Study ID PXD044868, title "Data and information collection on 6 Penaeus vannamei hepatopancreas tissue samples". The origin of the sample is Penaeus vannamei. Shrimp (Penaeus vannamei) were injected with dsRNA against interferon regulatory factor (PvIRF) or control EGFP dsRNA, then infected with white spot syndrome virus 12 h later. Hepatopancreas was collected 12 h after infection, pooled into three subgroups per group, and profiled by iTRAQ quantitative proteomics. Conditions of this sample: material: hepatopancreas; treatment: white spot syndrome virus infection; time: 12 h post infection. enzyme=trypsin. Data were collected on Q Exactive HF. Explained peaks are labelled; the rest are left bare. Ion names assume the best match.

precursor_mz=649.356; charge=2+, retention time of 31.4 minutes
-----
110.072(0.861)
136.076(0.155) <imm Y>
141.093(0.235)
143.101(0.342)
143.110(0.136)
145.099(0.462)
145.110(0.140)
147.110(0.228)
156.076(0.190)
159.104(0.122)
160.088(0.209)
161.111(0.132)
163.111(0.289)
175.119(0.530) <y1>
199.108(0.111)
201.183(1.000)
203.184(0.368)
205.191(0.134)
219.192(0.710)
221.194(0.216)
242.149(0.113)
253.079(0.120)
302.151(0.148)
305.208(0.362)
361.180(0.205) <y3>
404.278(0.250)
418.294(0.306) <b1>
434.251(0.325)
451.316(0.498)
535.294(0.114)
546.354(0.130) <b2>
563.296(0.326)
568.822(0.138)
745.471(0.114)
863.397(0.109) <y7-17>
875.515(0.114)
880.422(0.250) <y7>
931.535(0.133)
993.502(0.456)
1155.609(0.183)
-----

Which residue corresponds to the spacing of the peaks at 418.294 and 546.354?
The interval measures 128.060 and matches glutamine (Q), residue mass 128.059.

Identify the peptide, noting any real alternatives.
- [iTRAQ8plex]-IQVYEGER 90%

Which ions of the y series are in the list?
y1, y3 and y7.

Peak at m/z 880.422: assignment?
m/z 880.422 is identified as y7, representing the last 7 residues (QVYEGER), charge 1+.

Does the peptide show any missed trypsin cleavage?
No site was missed.